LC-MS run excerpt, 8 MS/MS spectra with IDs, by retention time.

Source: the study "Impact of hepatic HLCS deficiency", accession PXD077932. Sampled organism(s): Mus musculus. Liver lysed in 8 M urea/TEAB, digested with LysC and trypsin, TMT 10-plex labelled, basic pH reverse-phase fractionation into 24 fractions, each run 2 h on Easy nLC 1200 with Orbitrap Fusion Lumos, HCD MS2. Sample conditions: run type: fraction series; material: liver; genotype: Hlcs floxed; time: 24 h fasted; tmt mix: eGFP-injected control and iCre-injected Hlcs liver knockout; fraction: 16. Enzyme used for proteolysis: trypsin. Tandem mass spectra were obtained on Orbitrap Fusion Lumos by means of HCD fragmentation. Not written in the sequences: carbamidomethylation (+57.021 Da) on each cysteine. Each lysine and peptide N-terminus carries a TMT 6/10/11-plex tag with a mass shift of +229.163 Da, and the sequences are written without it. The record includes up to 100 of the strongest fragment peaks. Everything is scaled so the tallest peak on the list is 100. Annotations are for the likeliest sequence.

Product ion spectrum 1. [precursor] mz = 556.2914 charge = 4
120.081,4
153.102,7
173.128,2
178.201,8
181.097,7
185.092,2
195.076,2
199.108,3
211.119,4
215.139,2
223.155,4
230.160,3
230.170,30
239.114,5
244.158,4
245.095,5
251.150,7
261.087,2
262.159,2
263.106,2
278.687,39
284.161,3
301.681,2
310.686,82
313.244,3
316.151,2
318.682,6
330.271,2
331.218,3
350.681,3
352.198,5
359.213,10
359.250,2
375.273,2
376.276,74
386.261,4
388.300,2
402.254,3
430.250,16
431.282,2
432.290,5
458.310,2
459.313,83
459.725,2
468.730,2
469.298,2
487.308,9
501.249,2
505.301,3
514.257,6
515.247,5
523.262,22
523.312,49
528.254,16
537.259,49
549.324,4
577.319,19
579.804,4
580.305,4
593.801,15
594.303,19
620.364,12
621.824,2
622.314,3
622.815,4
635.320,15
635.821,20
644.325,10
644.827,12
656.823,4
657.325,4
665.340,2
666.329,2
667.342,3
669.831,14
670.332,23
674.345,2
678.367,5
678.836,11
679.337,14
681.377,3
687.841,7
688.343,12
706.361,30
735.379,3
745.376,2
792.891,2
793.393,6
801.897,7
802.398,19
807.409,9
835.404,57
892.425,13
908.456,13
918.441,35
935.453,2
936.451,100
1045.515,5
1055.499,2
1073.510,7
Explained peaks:
- 376.28: y1
- 523.31: y2
- 262.16: y2^2
- 620.36: y3
- 310.69: y3^2
- 359.21: b1
- 430.25: b2
- 577.32: b3
- 706.36: b4
- 835.40: b5
- 936.45: b6
- 1073.51: b7
- 537.26: b7^2
- 593.80: b8^2
- 644.33: b9^2
- 687.84: b10^2
- 801.90: b12^2
- 359.25: y1-NH3
- 459.31: y2-CH4SO
- 505.30: y2-H2O
- 230.16: y2-CH4SO^2
- 278.69: y3-CH4SO^2
- 918.44: b6-H2O
- 1055.50: b7-H2O
- 528.25: b7-H2O^2
- 635.32: b9-H2O^2
- 678.84: b10-H2O^2
- 792.89: b12-H2O^2
- 331.22: a1
- 402.25: a2
- 549.32: a3
- 678.37: a4
- 807.41: a5
- 908.46: a6
- 1045.52: a7
- 211.12: int(TH-CO)
- 215.14: int(LT)
- 223.16: int(HL-CO)
- 239.11: int(TH)
- 245.10: int(PM[Oxidation])
- 251.15: int(HL)
- 316.15: int(SLD)
- 352.20: int(THL)
- 120.08: F immonium
- 230.17: tag ion
- 594.30: b8^2 M+1
- 635.82: b9-H2O^2 M+1
- 644.83: b9^2 M+1
- 679.34: b10-H2O^2 M+1
- 688.34: b10^2 M+1
Match: EAFEETHLTSLDPM[Oxidation]K (very high, 99%)
Modifications: oxidation on M14
Error: +1.0 ppm
Matched intensity: 80%
Cleavages seen: 13 of 14
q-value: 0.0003
Observed mass: 2221.136 Da

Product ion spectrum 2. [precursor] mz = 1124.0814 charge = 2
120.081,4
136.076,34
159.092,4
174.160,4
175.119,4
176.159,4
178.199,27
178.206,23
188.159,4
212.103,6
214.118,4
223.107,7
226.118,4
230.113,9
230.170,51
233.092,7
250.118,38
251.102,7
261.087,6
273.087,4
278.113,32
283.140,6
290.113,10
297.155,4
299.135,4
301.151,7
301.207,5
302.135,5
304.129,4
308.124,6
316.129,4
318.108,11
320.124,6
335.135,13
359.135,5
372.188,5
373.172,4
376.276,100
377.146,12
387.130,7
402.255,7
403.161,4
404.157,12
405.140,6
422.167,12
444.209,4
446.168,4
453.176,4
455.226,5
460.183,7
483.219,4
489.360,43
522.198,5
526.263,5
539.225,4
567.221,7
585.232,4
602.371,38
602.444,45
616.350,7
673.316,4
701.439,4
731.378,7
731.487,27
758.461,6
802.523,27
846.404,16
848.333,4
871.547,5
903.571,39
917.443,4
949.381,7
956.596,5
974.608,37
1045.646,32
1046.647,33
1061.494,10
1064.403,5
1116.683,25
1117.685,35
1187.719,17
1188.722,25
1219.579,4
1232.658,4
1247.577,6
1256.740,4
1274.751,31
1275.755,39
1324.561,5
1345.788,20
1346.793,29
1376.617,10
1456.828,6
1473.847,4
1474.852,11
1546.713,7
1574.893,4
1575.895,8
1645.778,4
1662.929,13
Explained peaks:
- 376.28: y1
- 602.37: y3
- 701.44: y4
- 758.46: y5
- 871.55: y6
- 301.21: b1
- 402.26: b2
- 616.35: b4
- 731.38: b5
- 846.40: b6
- 917.44: b7
- 1061.49: b9
- 1247.58: b10
- 1376.62: b11
- 1546.71: b13
- 1645.78: b14
- 1219.58: a10
- 159.09: W immonium
- 230.17: tag ion
Match: ATVDDDASGWELGVPEK (very high, 99%)
Modifications: only the fixed ones
Error: +0.4 ppm
Matched intensity: 22%
Cleavages seen: 13 of 16
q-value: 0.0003
Observed mass: 2246.148 Da

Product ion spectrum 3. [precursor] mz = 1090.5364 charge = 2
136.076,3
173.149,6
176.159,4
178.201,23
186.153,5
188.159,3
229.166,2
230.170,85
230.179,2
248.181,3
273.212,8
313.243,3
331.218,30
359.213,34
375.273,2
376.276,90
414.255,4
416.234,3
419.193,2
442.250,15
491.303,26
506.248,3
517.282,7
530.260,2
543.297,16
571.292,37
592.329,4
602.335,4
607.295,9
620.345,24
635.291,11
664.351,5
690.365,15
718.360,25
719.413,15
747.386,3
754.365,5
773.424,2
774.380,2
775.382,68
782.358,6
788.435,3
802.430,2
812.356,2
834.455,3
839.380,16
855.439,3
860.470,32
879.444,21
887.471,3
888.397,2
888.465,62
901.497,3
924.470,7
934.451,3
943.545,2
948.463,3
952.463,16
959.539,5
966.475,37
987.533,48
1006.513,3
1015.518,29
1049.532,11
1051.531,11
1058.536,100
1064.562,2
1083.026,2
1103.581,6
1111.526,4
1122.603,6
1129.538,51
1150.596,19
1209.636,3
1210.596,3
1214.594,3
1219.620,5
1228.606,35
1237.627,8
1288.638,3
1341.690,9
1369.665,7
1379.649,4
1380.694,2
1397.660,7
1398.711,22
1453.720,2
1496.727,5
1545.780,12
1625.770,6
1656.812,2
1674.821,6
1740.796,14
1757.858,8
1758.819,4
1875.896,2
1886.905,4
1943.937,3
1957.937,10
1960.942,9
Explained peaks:
- 376.28: y1
- 491.30: y2
- 620.35: y3
- 719.41: y4
- 879.44: y5
- 966.48: y6
- 1129.54: y7
- 1228.61: y8
- 1341.69: y9
- 1398.71: y10
- 1545.78: y11
- 1674.82: y12
- 359.21: b1
- 506.25: b2
- 635.29: b3
- 782.36: b4
- 839.38: b5
- 952.46: b6
- 1051.53: b7
- 1214.59: b8
- 602.34: y3-H2O
- 948.46: y6-H2O
- 1111.53: y7-H2O
- 1210.60: y8-H2O
- 1380.69: y10-H2O
- 1656.81: y12-H2O
- 1757.86: y13-CH4SO
- 442.25: b2-CH4SO
- 571.29: b3-CH4SO
- 718.36: b4-CH4SO
- 775.38: b5-CH4SO
- 888.47: b6-CH4SO
- 934.45: b6-H2O
- 987.53: b7-CH4SO
- 1150.60: b8-CH4SO
- 1237.63: b9-CH4SO
- 1397.66: b10-CH4SO
- 1496.73: b11-CH4SO
- 1625.77: b12-CH4SO
- 1740.80: b13-CH4SO
- 331.22: a1
- 607.30: a3
- 754.37: a4
- 924.47: a6
- 1058.54: precursor-CH4SO^2
- 136.08: Y immonium
- 230.17: tag ion
Match: EM[Oxidation]EFGIVYSCVEDK (very high, 99%)
Modifications: oxidation on M2
Error: -0.0 ppm
Matched intensity: 77%
Cleavages seen: 13 of 13
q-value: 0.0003
Observed mass: 2179.058 Da

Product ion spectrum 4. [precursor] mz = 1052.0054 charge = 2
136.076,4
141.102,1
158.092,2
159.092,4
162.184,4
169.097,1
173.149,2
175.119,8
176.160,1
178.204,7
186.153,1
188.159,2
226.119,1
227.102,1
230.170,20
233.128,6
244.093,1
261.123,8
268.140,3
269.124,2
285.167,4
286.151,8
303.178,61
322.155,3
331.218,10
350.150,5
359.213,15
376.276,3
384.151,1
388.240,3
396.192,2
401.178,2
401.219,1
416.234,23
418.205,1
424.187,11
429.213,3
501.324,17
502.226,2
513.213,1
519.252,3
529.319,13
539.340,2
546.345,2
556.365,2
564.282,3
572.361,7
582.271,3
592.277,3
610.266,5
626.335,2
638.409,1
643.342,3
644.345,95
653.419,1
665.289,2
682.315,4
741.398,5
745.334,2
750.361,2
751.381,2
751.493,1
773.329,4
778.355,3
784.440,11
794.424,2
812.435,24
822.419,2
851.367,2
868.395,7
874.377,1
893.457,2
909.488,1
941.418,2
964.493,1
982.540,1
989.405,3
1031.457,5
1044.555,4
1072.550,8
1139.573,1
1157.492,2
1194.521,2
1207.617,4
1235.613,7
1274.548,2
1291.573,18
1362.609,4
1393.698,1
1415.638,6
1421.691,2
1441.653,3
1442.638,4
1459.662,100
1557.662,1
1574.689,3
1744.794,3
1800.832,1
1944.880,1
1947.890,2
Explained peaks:
- 175.12: y1
- 303.18: y2
- 418.21: y3
- 519.25: y4
- 682.32: y5
- 868.40: y6
- 1031.46: y7
- 1194.52: y8
- 1291.57: y9
- 1362.61: y10
- 1459.66: y11
- 1574.69: y12
- 1744.79: y14
- 359.21: b1
- 416.23: b2
- 529.32: b3
- 644.35: b4
- 741.40: b5
- 812.44: b6
- 909.49: b7
- 1072.55: b8
- 1235.61: b9
- 1421.69: b10
- 1800.83: b13
- 158.09: y1-NH3
- 285.17: y2-H2O
- 286.15: y2-NH3
- 401.18: y3-NH3
- 502.23: y4-NH3
- 665.29: y5-NH3
- 851.37: y6-NH3
- 1274.55: y9-NH3
- 1441.65: y11-H2O
- 1442.64: y11-NH3
- 1557.66: y12-NH3
- 626.34: b4-H2O
- 794.42: b6-H2O
- 331.22: a1
- 388.24: a2
- 501.32: a3
- 784.44: a6
- 1044.56: a8
- 1207.62: a9
- 1393.70: a10
- 141.10: int(PA-CO)
- 169.10: int(PA)
- 233.13: int(PY-CO)
- 244.09: int(DQ)
- 261.12: int(PY)
- 322.16: int(YW-CO)
- 350.15: int(YW)
- 424.19: int(PYY)
- 429.21: int(PAPY)
- 513.21: int(YYW)
- 592.28: int(PAPYY)
- 610.27: int(PYYW)
- 773.33: int(PYYWY)
- 778.36: int(PAPYYW)
- 874.38: int(PYYWYT)
- 136.08: Y immonium
- 159.09: W immonium
- 230.17: tag ion
Match: EGIDPAPYYWYTDQR (very high, 99%)
Modifications: only the fixed ones
Error: +0.7 ppm
Matched intensity: 87%
Cleavages seen: 14 of 14
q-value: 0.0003
Observed mass: 2101.996 Da

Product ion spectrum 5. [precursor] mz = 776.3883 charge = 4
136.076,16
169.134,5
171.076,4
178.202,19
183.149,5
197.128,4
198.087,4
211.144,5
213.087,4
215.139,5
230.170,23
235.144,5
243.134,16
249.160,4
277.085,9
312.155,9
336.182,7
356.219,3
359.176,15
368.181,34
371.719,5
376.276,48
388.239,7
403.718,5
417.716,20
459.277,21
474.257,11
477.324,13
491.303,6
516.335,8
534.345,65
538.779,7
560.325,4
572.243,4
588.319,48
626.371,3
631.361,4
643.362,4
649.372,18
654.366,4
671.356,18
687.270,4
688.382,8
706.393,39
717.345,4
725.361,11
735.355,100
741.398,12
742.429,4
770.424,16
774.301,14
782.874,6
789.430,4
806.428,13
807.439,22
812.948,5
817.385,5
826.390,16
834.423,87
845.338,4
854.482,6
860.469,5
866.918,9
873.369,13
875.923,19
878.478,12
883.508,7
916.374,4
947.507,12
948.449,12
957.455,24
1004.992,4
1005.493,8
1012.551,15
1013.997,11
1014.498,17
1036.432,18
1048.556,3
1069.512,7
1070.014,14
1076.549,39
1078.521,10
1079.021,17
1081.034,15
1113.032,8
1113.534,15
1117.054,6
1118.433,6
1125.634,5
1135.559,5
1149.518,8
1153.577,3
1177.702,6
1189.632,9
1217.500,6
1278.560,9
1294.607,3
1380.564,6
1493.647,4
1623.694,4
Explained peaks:
- 376.28: y1
- 477.32: y2
- 534.35: y3
- 649.37: y4
- 706.39: y5
- 807.44: y6
- 878.48: y7
- 725.36: y12^2
- 782.87: y13^2
- 826.39: y14^2
- 875.92: y15^2
- 957.46: y16^2
- 1014.00: y17^2
- 1078.52: y18^2
- 388.24: b2
- 459.28: b3
- 588.32: b4
- 735.36: b5
- 834.42: b6
- 947.51: b7
- 1076.55: b8
- 1189.63: b9
- 1113.03: b18^2
- 516.34: y3-H2O
- 631.36: y4-H2O
- 688.38: y5-H2O
- 789.43: y6-H2O
- 860.47: y7-H2O
- 817.39: y14-H2O^2
- 866.92: y15-H2O^2
- 948.45: y16-H2O^2
- 1004.99: y17-H2O^2
- 1005.49: y17-NH3^2
- 1069.51: y18-H2O^2
- 1070.01: y18-NH3^2
- 671.36: b5-CH4SO
- 717.35: b5-H2O
- 770.42: b6-CH4SO
- 883.51: b7-CH4SO
- 1012.55: b8-CH4SO
- 1125.63: b9-CH4SO
- 560.33: a4
- 806.43: a6
- 1048.56: a8
- 215.14: int(LE-CO)
- 243.13: int(LE)
- 277.09: int(EM[Oxidation])
- 356.22: int(LEL)
- 136.08: Y immonium
- 230.17: tag ion
- 1014.50: y17^2 M+1
- 1079.02: y18^2 M+1
- 1113.53: b18^2 M+1
Match: GTAEM[Oxidation]VLELYVSDREGNDATGDGTK (very high, 99%)
Modifications: oxidation on M5
Error: +0.4 ppm
Matched intensity: 72%
Cleavages seen: 19 of 24
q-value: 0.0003
Observed mass: 3101.524 Da

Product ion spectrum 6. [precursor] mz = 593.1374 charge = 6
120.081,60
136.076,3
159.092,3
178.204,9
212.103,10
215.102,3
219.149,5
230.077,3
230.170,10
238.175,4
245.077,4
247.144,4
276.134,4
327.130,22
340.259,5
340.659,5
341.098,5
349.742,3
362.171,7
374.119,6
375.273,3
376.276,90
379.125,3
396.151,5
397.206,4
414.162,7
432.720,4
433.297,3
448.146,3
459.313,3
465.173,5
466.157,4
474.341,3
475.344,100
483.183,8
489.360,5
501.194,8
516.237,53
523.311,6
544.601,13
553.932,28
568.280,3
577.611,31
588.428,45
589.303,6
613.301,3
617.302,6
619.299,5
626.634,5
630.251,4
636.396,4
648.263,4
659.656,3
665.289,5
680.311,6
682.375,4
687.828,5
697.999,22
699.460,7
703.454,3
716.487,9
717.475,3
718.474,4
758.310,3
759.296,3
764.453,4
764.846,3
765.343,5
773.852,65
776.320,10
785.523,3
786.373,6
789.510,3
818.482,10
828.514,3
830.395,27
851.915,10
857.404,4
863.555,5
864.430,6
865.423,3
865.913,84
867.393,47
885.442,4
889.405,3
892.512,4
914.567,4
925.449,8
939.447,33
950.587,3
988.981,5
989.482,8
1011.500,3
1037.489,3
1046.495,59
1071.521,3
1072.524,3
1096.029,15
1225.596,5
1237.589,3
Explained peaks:
- 376.28: y1
- 475.34: y2
- 238.18: y2^2
- 588.43: y3
- 716.49: y4
- 863.56: y5
- 950.59: y6
- 682.38: y10^2
- 589.30: b3
- 867.39: b5
- 1237.59: b8
- 619.30: b8^2
- 687.83: b9^2
- 773.85: b11^2
- 516.24: b11^3
- 830.40: b12^2
- 553.93: b12^3
- 865.91: b13^2
- 577.61: b13^3
- 939.45: b14^2
- 626.63: b14^3
- 988.98: b15^2
- 659.66: b15^3
- 1046.50: b16^2
- 698.00: b16^3
- 1096.03: b17^2
- 699.46: y4-NH3
- 764.85: b11-H2O^2
- 765.34: b11-NH3^2
- 857.40: b13-NH3^2
- 1037.49: b16-H2O^2
- 212.10: int(PN)
- 215.10: int(DV)
- 219.15: int(FV-CO)
- 230.08: int(ND)
- 247.14: int(FV)
- 276.13: int(FQ)
- 327.13: int(PND)
- 362.17: int(FVD)
- 414.16: int(PNDS)
- 501.19: int(PNDSS)
- 648.26: int(PNDSSF)
- 120.08: F immonium
- 136.08: Y immonium
- 230.17: tag ion
- 989.48: b15^2 M+1
Match: ETEYDVRDHGDLAFVDVPNDSSFQIVK (very high, 99%)
Modifications: only the fixed ones
Error: +0.8 ppm
Matched intensity: 79%
Cleavages seen: 17 of 26
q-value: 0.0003
Observed mass: 3552.781 Da

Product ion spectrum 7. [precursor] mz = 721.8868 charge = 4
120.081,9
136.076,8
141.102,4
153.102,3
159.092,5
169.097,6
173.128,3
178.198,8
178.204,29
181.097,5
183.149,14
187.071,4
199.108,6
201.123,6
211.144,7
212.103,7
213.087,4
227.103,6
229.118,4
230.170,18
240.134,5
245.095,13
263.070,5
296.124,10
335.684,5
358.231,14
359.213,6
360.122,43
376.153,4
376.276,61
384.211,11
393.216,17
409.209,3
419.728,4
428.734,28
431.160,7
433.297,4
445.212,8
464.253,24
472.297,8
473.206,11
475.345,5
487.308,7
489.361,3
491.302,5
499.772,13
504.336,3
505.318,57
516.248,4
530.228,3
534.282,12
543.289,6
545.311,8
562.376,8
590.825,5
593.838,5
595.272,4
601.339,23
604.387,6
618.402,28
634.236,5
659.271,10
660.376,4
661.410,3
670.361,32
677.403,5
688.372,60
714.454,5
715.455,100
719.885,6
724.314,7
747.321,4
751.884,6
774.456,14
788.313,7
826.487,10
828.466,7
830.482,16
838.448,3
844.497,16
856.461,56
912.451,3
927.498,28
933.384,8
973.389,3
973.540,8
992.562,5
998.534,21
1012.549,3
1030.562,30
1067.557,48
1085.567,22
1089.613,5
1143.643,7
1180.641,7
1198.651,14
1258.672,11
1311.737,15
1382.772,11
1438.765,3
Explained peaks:
- 376.28: y1
- 505.32: y2
- 618.40: y3
- 715.46: y4
- 358.23: y4^2
- 844.50: y5
- 973.54: y6
- 1030.56: y7
- 1143.64: y8
- 1258.67: y9
- 751.88: y11^2
- 359.21: b1
- 472.30: b2
- 601.34: b3
- 688.37: b4
- 856.46: b6
- 927.50: b7
- 998.53: b8
- 1085.57: b9
- 1198.65: b10
- 1311.74: b11
- 1382.77: b12
- 487.31: y2-H2O
- 826.49: y5-H2O
- 1012.55: y7-H2O
- 1438.77: y11-CH4SO
- 719.89: y11-CH4SO^2
- 670.36: b4-H2O
- 838.45: b6-H2O
- 1067.56: b9-H2O
- 1180.64: b10-H2O
- 660.38: a4
- 828.47: a6
- 141.10: int(PA-CO)
- 169.10: int(PA)
- 173.13: int(SL-CO)
- 183.15: int(PL-CO)
- 187.07: int(GE)
- 199.11: int(EP-CO)
- 201.12: int(SL)
- 211.14: int(PL)
- 227.10: int(EP)
- 229.12: int(DL)
- 240.13: int(PAA)
- 245.10: int(PM[Oxidation])
- 263.07: int(M[Oxidation]D)
- 360.12: int(PM[Oxidation]D)
- 376.15: int(M[Oxidation]DL)
- 431.16: int(APM[Oxidation]D)
- 473.21: int(PM[Oxidation]DL)
- 530.23: int(PM[Oxidation]DLG)
- 659.27: int(PM[Oxidation]DLGE)
- 230.17: tag ion
Match: ELESPAAASLLAPM[Oxidation]DLGEEPLEK (very high, 99%)
Modifications: oxidation on M14
Error: -0.4 ppm
Matched intensity: 71%
Cleavages seen: 20 of 22
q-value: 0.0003
Observed mass: 2883.518 Da

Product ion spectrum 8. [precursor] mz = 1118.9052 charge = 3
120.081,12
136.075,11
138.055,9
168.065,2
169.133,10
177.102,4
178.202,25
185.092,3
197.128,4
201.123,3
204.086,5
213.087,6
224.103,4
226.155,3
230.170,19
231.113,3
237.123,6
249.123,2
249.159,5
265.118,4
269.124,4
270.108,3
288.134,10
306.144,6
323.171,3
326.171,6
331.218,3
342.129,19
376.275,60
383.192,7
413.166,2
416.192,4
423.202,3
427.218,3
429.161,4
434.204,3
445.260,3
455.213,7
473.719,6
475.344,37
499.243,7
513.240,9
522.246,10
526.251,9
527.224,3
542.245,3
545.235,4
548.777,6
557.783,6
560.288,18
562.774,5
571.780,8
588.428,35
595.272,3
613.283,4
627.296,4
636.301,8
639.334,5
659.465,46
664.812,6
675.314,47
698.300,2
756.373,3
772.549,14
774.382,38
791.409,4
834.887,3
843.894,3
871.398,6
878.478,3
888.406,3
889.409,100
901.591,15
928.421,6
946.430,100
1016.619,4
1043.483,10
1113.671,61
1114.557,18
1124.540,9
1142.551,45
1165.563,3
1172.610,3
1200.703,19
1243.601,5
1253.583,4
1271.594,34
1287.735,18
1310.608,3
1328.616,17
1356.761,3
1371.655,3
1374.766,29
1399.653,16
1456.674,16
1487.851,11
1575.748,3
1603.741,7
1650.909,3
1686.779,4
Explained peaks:
- 376.28: y1
- 475.34: y2
- 588.43: y3
- 659.47: y4
- 772.55: y5
- 901.59: y6
- 1016.62: y7
- 1113.67: y8
- 1200.70: y9
- 1287.74: y10
- 1374.77: y11
- 1487.85: y12
- 1650.91: y13
- 331.22: b1
- 445.26: b2
- 560.29: b3
- 675.31: b4
- 774.38: b5
- 889.41: b6
- 946.43: b7
- 1043.48: b8
- 1142.55: b9
- 1271.59: b10
- 1328.62: b11
- 1399.65: b12
- 1456.67: b13
- 1603.74: b14
- 1356.76: y11-H2O
- 756.37: b5-H2O
- 871.40: b6-H2O
- 928.42: b7-H2O
- 1124.54: b9-H2O
- 1253.58: b10-H2O
- 1310.61: b11-H2O
- 1686.78: b15-H2O
- 1114.56: a9
- 1243.60: a10
- 1371.66: a12
- 1575.75: a14
- 169.13: int(PV-CO)
- 185.09: int(SP)
- 197.13: int(PV)
- 201.12: int(IS)
- 213.09: int(PD)
- 231.11: int(FT-H2O)
- 237.12: int(TY-CO)
- 249.12: int(FT)
- 265.12: int(TY)
- 270.11: int(DGP)
- 288.13: int(GFT-H2O)
- 306.14: int(GFT)
- 326.17: int(PVE)
- 342.13: int(PDE)
- 383.19: int(GPVE)
- 429.16: int(SPDE)
- 455.21: int(PDEI)
- 526.25: int(PDEIA)
- 639.33: int(PDEIAL)
- 120.08: F immonium
- 136.08: Y immonium
- 230.17: tag ion
Match: TNDDVDGPVEGAGFTYISSSPDEIALVK (very high, 99%)
Modifications: only the fixed ones
Error: +0.5 ppm
Matched intensity: 84%
Cleavages seen: 27 of 27
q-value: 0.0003
Observed mass: 3353.694 Da